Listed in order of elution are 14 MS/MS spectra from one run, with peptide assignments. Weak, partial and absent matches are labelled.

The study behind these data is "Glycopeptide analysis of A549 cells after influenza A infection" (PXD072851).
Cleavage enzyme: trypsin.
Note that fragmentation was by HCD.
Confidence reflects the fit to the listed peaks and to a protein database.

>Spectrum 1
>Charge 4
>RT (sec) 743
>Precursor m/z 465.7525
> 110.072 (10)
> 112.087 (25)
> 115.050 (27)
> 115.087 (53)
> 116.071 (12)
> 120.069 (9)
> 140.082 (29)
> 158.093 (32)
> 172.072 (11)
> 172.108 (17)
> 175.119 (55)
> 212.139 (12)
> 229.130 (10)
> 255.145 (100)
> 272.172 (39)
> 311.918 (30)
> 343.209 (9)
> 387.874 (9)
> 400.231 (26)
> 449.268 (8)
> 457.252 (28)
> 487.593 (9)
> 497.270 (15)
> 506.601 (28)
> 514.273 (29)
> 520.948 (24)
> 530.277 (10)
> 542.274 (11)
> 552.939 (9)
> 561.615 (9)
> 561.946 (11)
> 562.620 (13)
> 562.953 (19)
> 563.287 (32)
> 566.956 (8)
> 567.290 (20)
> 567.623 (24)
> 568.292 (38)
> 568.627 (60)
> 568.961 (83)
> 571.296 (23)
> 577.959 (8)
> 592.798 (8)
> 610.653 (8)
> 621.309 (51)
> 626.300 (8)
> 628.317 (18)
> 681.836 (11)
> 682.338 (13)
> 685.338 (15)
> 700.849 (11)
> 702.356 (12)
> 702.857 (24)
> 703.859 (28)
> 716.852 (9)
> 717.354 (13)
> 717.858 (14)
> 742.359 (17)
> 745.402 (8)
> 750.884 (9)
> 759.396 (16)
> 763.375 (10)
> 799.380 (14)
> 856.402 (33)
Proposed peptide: (+304.21)-SGRGTGR(+28.03)GGGGGGGGGAPR
Match probability: 0.45
Not ruled out: (+304.21)-SGR(+28.03)GTGRGGGGGGGGGAPR (0.45)
Matched peaks for the first candidate: y2-NH3 255.145, y1 175.119, y2 272.172, y12 856.402, y1-NH3 158.093, y6 514.273, y5 457.252, b16+++ 506.601, int GG 115.050, y4 400.231, imm. R-NH3 112.087, y7 571.296, y8 628.317, y10 742.359, y3++ 172.108, b16++ 759.396, y9 685.338, y11 799.380, int GGG 172.072, b17+++ 530.277, y5++ 229.130, y3 343.209, b16-NH3++ 750.884, b15+++ 487.593, b2 449.268

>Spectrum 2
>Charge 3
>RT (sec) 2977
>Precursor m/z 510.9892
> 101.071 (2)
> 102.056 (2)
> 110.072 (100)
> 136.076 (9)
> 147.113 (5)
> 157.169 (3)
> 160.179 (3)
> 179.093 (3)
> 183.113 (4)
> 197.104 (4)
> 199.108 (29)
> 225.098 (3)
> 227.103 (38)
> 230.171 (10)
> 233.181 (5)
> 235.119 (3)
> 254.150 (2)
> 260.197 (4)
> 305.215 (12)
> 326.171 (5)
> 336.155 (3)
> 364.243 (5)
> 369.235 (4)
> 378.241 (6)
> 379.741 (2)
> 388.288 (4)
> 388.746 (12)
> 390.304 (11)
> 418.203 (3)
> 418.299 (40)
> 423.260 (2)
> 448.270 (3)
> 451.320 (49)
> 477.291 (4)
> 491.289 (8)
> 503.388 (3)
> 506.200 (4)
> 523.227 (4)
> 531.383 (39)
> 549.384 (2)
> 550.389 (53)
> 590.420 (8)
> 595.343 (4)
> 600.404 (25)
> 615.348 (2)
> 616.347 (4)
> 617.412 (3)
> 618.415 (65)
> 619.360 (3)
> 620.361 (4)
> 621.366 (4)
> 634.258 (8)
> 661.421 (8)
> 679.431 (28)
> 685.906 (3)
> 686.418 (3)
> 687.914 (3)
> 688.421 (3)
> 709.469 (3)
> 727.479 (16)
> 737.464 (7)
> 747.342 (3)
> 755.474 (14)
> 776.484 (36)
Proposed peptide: (+304.21)-LLSHPEVK(+304.21)
Match probability: 0.99
Matched peaks: imm. H 110.072, b3 618.415, y2 550.389, y1 451.320, b1 418.299, b2 531.383, int PE 227.103, y4 776.484, int PE-CO 199.108, y3 679.431, b3-H2O 600.404, a4 727.479, b4 755.474, y4++ 388.746, tag ion 305.215, a1 390.304, a3 590.420, b6++ 491.289, y3-H2O 661.421, b4-H2O 737.464, b4++ 378.241, int PEV 326.171, int SH-CO 197.104, b4-H2O++ 369.235, int SH 225.098, a2 503.388, int HP 235.119, y5-H2O++ 448.270, imm. E 102.056, y4-H2O++ 379.741

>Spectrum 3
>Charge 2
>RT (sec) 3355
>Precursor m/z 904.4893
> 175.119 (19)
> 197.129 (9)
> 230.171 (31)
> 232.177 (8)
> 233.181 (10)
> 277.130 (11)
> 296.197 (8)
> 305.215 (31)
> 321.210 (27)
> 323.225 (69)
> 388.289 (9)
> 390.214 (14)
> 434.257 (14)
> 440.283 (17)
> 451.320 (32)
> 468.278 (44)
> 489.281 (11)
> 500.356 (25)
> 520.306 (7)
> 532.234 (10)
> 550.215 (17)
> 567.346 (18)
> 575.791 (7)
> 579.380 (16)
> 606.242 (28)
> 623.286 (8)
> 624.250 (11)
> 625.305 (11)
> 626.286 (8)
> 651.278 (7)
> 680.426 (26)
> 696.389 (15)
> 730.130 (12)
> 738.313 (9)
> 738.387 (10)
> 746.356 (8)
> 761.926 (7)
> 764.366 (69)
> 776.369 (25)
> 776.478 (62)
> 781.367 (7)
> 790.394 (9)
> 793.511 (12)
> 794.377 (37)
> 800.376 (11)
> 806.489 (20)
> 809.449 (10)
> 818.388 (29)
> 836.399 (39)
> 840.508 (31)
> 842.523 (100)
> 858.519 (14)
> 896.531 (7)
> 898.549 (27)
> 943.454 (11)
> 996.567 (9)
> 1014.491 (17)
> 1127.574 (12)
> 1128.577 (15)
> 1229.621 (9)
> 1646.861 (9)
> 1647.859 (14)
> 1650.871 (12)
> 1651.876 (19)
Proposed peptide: (+304.21)-YVEC(+57.02)SALTQK(+304.21) as its M+1 isotope
Match probability: 0.90
Matched peaks: y4-NH3 776.478, b1 468.278, y1 451.320, tag ion 305.215, y3 680.426, b2 567.346, a1 440.283, b6 1014.491, y2 579.380, b3 696.389, b7 13C 1128.577, y4 793.511, b7 1127.574, b5 943.454

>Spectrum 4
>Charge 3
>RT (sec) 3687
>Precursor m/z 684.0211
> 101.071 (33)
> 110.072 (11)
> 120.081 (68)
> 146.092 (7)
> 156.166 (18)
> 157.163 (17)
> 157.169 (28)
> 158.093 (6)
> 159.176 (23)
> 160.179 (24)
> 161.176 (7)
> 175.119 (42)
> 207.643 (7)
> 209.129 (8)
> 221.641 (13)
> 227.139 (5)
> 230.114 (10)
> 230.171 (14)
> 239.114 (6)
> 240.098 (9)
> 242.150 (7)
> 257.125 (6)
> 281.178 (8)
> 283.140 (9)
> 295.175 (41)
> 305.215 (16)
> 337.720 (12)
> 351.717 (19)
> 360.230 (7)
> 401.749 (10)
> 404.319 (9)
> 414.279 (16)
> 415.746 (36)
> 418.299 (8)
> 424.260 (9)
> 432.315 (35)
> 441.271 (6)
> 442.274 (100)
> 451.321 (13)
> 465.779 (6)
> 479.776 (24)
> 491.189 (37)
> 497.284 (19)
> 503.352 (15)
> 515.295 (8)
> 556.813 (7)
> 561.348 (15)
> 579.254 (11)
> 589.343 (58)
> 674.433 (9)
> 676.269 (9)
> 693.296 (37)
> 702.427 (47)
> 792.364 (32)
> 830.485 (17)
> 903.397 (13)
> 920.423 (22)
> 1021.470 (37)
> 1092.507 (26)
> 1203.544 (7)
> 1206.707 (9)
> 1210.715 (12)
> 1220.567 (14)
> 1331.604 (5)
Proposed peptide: (+304.21)-HFLQQATQVNAW(+31.99)DR
Match probability: 0.85
Matched peaks: b1 442.274, imm. F 120.081, b2 589.343, b3 702.427, y1 175.119, b2++ 295.175, y8 1021.470, y5 693.296, y3-NH3 491.189, b4++ 415.746, imm. Q 101.071, y6 792.364, y9 1092.507, b5++ 479.776, y7 920.423, b3++ 351.717, b4 830.485, tag ion 305.215, a1 414.279, a2 561.348, y10 1220.567, y7-NH3 903.397, b1++ 221.641, imm. H 110.072, y4 579.254, int TQ 230.114, y5-NH3 676.269, a3 674.433, b6++ 515.295, y10-NH3 1203.544, int LQ 242.150, b7-H2O++ 556.813, int QQ 257.125, y1-NH3 158.093, y11-NH3 1331.604

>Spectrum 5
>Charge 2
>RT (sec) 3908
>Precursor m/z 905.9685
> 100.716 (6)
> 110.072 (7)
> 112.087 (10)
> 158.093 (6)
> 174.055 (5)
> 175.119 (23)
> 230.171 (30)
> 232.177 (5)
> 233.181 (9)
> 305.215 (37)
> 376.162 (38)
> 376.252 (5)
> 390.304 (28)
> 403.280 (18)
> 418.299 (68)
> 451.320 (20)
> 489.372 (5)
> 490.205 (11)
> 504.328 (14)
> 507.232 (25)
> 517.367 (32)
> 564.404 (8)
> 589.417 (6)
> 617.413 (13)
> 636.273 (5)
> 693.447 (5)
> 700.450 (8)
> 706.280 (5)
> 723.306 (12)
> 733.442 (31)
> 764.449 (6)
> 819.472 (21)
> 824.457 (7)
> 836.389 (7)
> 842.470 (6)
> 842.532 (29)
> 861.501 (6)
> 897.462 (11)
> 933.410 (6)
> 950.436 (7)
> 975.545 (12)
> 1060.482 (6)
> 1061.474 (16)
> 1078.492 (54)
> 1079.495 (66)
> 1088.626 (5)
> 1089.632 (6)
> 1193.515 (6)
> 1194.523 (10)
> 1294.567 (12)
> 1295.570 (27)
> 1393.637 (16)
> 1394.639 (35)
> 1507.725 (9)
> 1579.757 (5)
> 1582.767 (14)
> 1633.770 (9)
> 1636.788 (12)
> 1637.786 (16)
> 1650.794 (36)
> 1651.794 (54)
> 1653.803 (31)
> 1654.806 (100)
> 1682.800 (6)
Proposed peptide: (+304.21)-LVTDQNISENW(+31.99)R
Match probability: 0.90
Matched peaks: b1 418.299, y8 13C 1079.495, y8 1078.492, y2-NH3 376.162, tag ion 305.215, b2 517.367, b4 733.442, a1 390.304, y3 507.232, y1 175.119, y8-NH3 1061.474, y11 1393.637, y5 723.306, b6 975.545, y10 1294.567, y3-NH3 490.205, prec-NH3++ 897.462, imm. R-NH3 112.087, y7 950.436, y6 836.389, b5 861.501, b7 13C 1089.632, y9 1193.515, y1-NH3 158.093, y8-H2O 1060.482, y7-NH3 933.410, a2 489.372, y4 636.273, b7 1088.626, y5-NH3 706.280

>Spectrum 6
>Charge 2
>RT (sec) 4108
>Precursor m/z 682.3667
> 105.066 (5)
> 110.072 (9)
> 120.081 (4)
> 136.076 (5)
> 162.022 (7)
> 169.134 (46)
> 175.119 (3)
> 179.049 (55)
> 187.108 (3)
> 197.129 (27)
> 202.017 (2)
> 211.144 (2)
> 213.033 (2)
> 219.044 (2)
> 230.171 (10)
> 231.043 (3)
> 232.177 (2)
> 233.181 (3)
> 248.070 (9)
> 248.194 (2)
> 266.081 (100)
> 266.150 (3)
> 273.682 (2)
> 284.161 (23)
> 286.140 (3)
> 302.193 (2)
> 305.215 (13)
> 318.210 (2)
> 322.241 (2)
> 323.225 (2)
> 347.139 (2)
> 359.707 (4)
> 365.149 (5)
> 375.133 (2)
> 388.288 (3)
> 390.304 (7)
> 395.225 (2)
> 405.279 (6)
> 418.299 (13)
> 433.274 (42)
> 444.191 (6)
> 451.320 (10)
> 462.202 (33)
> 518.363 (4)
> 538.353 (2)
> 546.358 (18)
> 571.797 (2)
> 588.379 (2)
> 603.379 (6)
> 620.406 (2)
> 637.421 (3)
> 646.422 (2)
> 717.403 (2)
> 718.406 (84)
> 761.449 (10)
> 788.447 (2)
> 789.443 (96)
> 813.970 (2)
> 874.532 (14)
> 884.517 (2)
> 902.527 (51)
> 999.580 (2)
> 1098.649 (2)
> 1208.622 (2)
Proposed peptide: (+304.21)-QIGDALPVSC(+57.02)
Match probability: 0.99
Matched peaks: y2 266.081, b5 789.443, b4 718.406, y1 179.049, b6 902.527, int PV-CO 169.134, b1 433.274, y4 462.202, int PV 197.129, int PVS 284.161, b2 546.358, a6 874.532, tag ion 305.215, a5 761.449, y2-H2O 248.070, a1 405.279, b3 603.379, y4-H2O 444.191, y3 365.149, a2 518.363, int VS 187.108, int PVS-H2O 266.150, int IGD 286.140, y3-H2O 347.139, b7 999.580, b6-H2O 884.517, b8 1098.649, int LP 211.144

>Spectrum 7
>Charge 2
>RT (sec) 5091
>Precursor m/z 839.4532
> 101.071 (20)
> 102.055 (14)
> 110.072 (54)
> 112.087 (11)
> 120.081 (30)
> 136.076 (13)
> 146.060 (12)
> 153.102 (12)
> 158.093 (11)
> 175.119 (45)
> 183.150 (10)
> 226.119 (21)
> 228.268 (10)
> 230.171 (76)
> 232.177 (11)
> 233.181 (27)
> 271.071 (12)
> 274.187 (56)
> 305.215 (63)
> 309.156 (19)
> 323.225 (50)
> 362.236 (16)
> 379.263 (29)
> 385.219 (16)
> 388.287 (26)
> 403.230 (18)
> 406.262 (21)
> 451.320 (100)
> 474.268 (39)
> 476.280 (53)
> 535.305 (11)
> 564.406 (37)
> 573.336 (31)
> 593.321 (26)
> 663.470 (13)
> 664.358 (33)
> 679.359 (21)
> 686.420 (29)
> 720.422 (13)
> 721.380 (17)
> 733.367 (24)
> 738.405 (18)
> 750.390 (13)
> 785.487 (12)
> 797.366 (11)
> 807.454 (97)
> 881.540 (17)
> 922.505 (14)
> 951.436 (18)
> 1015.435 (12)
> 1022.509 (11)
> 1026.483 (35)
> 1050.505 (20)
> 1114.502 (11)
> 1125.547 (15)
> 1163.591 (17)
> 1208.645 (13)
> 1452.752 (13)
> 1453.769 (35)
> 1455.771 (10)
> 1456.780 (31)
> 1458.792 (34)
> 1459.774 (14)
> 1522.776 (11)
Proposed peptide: (+304.21)-TEM(+15.99)DW(+31.99)VLK(+304.21)
Match probability: 0.40
Matched peaks: y1 451.320, prec-CH4SO++ 807.454, tag ion 305.215, y2 564.406, b4-CH4SO 733.367, b1 406.262, b6-CH4SO 1050.505, b5-CH4SO 951.436, y4 881.540, b7-CH4SO 1163.591, imm. E 102.055, y7-CH4SO 1208.645, y3 663.470, b5 1015.435, b2 535.305, b6 1114.502, b4 797.366

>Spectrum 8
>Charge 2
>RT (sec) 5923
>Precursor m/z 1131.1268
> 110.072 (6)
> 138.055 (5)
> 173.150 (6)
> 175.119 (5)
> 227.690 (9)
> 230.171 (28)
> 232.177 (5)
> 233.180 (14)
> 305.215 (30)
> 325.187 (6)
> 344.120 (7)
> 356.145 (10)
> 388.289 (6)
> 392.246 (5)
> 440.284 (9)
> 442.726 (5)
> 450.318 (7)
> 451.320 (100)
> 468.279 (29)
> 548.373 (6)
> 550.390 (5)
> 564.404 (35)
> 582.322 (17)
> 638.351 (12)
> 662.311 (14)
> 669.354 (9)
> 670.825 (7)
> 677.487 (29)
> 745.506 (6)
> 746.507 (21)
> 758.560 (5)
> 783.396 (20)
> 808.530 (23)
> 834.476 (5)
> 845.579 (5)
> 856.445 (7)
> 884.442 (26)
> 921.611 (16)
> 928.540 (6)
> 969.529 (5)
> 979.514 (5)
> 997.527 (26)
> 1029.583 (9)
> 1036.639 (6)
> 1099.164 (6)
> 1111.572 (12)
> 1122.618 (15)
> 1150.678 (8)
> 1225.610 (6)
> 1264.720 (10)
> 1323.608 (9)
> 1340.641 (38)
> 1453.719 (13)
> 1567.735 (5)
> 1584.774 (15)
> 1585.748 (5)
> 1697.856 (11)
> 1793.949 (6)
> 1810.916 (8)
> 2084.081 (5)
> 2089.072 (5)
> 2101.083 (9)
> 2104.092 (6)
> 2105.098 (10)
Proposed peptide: (+304.21)-YNSNTLNNDIMLIK(+304.21)
Match probability: 0.99
Matched peaks: y1 451.320, b9 1340.641, y2 564.404, tag ion 305.215, b1 468.279, y3 677.487, b6 997.527, b5 884.442, y4 808.530, b4 783.396, b2 582.322, y5 921.611, b11 1584.774, prec-NH3++ 1122.618, b10 1453.719, b7 1111.572, b12 1697.856, y8 1264.720, a1 440.284, b3 669.354, b9-NH3 1323.608, y7 1150.678, b13 1810.916, a5 856.445, int NND 344.120, b8 1225.610, y6 1036.639, a6 969.529, b11-NH3 1567.735, b6-H2O 979.514

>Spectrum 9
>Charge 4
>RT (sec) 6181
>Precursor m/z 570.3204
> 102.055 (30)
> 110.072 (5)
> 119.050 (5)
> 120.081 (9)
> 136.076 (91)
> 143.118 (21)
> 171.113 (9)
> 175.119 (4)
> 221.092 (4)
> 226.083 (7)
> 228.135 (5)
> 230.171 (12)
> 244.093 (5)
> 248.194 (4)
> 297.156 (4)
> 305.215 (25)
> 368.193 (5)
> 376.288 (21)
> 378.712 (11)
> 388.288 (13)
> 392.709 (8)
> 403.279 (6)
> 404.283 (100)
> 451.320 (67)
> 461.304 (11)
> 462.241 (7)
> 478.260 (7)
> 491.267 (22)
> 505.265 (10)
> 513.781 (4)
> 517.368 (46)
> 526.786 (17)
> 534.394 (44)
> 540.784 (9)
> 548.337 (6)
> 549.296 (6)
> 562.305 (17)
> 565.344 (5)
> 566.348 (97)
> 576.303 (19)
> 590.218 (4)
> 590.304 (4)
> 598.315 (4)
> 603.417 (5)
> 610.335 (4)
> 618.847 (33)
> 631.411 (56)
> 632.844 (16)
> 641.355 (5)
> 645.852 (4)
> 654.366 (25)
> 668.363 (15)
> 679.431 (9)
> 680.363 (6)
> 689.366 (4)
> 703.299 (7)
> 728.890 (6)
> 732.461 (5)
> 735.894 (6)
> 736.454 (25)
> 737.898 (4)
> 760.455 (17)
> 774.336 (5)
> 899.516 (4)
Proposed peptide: unassigned

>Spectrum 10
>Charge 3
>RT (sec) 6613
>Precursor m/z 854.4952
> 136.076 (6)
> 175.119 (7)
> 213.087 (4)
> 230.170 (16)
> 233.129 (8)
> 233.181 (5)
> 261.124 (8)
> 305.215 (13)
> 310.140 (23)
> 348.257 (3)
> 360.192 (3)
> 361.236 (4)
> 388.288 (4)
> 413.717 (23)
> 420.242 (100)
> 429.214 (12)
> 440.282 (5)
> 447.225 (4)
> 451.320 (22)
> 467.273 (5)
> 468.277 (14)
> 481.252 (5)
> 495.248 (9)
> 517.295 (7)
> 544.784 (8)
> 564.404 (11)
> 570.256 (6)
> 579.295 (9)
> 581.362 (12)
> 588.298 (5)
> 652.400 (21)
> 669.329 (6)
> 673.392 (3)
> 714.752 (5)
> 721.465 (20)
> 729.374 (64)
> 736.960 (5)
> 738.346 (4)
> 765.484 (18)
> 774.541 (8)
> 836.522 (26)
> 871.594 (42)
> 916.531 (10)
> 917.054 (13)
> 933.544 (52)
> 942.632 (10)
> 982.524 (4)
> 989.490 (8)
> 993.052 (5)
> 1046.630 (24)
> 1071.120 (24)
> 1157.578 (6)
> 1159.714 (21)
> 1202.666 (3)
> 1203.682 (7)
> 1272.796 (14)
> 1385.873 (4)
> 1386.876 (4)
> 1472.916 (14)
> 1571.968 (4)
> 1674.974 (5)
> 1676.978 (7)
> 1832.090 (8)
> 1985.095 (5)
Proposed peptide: (+304.21)-DPPDPYVSLLLLPDK(+304.21)NR as its M+1 isotope
Match probability: 0.99
Matched peaks: b1 420.242, b4 729.374, y5 933.544, y16++ 1071.120, y6 1046.630, int PPD 310.140, y7 1159.714, y3 721.465, y8 1272.796, y10 1472.916, tag ion 305.215, b6 989.490, y13 1832.090, int PY 261.124, int PY-CO 233.129, y1 175.119, b2 517.295, imm. Y 136.076, b8-H2O 1157.578, int PPDPY 570.256, int PPDPYV 669.329, y5++ 467.273, y10++ 736.960, y9 13C 1386.876, y9 1385.873, y3++ 361.236, int PD 213.087, int PYVS 447.225, y11 1571.968, int PYVSLL 673.392, int PYV 360.192

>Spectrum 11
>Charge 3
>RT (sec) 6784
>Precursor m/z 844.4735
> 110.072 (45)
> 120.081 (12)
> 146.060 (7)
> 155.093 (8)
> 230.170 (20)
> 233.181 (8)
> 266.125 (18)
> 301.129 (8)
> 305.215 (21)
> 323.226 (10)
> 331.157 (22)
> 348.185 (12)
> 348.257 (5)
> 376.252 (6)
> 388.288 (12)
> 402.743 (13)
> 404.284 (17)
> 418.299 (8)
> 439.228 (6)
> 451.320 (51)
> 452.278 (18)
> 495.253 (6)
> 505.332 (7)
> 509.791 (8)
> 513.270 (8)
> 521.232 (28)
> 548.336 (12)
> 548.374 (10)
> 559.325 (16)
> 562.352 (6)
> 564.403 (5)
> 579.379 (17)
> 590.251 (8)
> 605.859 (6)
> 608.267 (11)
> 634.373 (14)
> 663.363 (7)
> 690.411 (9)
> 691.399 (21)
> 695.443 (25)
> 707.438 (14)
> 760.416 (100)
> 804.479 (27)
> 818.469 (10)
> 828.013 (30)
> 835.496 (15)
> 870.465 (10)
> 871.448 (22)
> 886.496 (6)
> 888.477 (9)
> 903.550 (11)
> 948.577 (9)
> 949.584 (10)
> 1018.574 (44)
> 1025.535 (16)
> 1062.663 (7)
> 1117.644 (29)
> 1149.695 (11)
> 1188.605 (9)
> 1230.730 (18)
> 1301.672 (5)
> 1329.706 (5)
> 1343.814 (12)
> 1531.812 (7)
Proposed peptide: (+304.21)-VTEGLVDVILYHQPDD(-18.01)K(+304.21)
Match probability: 0.80
Not ruled out: (+304.21)-VTEGLVDVILYHQPD(-18.01)DK(+304.21) (0.10)
Matched peaks for the first candidate: y4 760.416, y1 451.320, imm. H 110.072, b7 1018.574, b8 1117.644, b5 804.479, y5-NH3 871.448, tag ion 305.215, b4 691.399, b9 1230.730, int HQ 266.125, b1 404.284, y6 1025.535, b3 634.373, y2 548.336, b10 1343.814, b6 903.550, y5-H2O 870.465, y5 888.477, y7 1188.605, y6++ 513.270, int YH 301.129, b2 505.332, y3 663.363, b13++ 886.496, y8 1301.672

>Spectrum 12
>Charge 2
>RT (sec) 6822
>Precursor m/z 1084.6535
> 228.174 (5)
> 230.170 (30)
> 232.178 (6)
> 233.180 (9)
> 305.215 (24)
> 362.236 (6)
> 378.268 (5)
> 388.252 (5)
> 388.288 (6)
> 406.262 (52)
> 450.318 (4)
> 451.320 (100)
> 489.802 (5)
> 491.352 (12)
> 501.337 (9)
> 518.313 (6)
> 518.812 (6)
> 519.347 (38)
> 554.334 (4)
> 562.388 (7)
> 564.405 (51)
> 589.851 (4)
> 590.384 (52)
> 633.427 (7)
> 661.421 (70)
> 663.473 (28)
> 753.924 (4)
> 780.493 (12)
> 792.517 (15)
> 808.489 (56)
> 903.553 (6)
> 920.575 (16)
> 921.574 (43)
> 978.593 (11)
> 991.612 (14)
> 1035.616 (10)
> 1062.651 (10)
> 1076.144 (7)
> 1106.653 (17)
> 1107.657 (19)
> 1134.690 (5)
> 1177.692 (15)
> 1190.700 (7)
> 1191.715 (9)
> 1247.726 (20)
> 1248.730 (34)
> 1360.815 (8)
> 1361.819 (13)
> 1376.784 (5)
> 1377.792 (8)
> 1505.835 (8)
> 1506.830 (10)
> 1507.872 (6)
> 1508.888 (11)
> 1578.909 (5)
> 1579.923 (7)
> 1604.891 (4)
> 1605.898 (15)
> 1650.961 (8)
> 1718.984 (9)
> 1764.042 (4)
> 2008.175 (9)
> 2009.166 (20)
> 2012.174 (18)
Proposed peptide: (+304.21)-TIAAFLGGAAAQEVIK(+304.21)
Match probability: 0.99
Matched peaks: y1 451.320, b4 661.421, b5 808.489, b1 406.262, b3 590.384, y2 564.405, b6 921.574, b2 519.347, b11 1248.730, y3 663.473, tag ion 305.215, y10 1247.726, b9 13C 1107.657, b9 1106.653, y5 920.575, b10 1177.692, y4 792.517, y6 991.612, a2 491.352, a5 780.493, b7 978.593, y7 1062.651, b8 1035.616, b13 13C 1506.830, b2-H2O 501.337, b13 1505.835, y11 1360.815, prec-NH3++ 1076.144, y13 13C 1579.923, a4 633.427, a3 562.388, y9 1190.700, y12 1507.872, y13 1578.909, b12 1376.784, a1 378.268, b14 1604.891

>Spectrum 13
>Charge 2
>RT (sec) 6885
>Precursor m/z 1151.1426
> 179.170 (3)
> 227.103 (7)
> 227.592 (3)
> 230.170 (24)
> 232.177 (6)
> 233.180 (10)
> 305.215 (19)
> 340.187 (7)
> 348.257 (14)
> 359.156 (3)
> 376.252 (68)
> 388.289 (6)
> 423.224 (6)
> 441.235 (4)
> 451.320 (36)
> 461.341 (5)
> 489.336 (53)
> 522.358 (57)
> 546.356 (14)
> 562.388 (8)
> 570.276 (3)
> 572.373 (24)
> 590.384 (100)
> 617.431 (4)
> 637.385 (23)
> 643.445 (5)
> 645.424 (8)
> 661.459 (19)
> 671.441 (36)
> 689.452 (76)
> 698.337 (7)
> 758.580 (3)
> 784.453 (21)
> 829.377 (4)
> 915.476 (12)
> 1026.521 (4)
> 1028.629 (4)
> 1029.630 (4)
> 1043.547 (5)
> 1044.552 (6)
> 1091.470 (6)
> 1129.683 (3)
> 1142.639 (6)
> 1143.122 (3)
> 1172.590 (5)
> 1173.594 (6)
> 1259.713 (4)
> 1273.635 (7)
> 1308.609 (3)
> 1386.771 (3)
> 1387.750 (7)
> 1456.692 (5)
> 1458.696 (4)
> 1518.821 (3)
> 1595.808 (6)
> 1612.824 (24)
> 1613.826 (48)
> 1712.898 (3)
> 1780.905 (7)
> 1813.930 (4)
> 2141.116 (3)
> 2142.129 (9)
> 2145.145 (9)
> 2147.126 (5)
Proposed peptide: (+304.21)-ALTVPELTQ(+0.98)QMFDAK(+304.21)
Match probability: 0.85
Not ruled out: (+304.21)-ALTVPELTQQ(+0.98)MFDAK(+304.21) (0.15)
Matched peaks for the first candidate: b3 590.384, b4 689.452, b1 376.252, y2 522.358, b2 489.336, y1 451.320, b4-H2O 671.441, y11 1612.824, b3-H2O 572.373, y3 637.385, y4 784.453, a4 661.459, tag ion 305.215, a1 348.257, a3 562.388, int PEL 340.187, int PELTQ(+0.98)Q 698.337, y8 1273.635, int PE 227.103, y6 13C 1044.552, y11-NH3 1595.808, y7 13C 1173.594, y6 1043.547, a2 461.341, y7 1172.590, y6-NH3 1026.521, b7 13C 1029.630, int PELT 441.235, b7 1028.629, b10 1386.771, int TQ(+0.98)Q 359.156, b8 1129.683, int PELTQ(+0.98) 570.276

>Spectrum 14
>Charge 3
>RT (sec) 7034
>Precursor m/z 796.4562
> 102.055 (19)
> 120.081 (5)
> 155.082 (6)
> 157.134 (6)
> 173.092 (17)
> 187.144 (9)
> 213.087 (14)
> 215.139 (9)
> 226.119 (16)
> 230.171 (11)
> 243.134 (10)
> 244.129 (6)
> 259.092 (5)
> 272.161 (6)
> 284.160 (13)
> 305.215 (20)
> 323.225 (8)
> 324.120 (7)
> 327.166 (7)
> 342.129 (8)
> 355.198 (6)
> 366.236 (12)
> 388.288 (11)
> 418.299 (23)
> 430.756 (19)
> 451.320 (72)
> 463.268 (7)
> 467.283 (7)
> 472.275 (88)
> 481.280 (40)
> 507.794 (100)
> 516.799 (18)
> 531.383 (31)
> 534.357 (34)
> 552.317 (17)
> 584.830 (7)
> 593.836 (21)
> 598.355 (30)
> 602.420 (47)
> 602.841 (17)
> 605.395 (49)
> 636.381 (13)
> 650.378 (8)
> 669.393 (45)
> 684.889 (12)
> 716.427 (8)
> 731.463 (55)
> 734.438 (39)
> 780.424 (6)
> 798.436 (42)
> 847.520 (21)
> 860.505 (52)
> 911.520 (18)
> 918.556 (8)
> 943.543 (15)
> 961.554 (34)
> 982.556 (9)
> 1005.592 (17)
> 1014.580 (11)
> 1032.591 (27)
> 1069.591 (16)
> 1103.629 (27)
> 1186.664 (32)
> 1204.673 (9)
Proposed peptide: (+304.21)-LLAEETAATISAIEAM(+15.99)K(+304.21) as its M+1 isotope
Match probability: 0.99
Matched peaks: y1 451.320, b4 731.463, b5 860.505, y3-CH4SO 605.395, b3 602.420, y3 669.393, y4 798.436, y4-CH4SO 734.438, y2-CH4SO 534.357, b6 961.554, b9-H2O 1186.664, b2 531.383, y2 598.355, b8 1103.629, b7 1032.591, b1 418.299, y5-CH4SO 847.520, tag ion 305.215, imm. E 102.055, y5 911.520, int TA 173.092, y7-CH4SO 1005.592, y7 1069.591, int TAA-H2O 226.119, b6-H2O 943.543, b7-H2O 1014.580, int IE 243.134, int TI 215.139, int TI-CO 187.144, y6 982.556, b9 1204.673, y6-CH4SO 918.556, y4-H2O 780.424, int TA-H2O 155.082, int ISA 272.161, int TAA 244.129, int EE 259.092